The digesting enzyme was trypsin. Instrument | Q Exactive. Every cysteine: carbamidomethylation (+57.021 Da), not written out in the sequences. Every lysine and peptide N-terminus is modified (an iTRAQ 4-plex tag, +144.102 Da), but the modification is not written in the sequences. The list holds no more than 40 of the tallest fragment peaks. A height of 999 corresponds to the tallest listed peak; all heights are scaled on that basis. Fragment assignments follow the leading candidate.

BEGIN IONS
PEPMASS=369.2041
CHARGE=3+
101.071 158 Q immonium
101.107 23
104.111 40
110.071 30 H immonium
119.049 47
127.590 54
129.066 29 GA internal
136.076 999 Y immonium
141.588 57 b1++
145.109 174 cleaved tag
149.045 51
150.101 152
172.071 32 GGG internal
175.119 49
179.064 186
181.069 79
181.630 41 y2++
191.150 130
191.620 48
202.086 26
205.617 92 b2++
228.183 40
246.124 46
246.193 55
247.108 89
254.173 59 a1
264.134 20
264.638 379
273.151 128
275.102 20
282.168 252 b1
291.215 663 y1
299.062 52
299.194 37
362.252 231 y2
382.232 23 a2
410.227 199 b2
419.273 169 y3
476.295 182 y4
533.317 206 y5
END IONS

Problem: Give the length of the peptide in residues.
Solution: Residues: 8.

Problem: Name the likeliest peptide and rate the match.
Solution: {"HQYGGGAK": "very high"}

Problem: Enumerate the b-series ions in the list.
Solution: b1 and b2.

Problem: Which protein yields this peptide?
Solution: Mitochondrial pyruvate carrier (Gm4984, A0ABJ3HKL2), residues 103 to 110.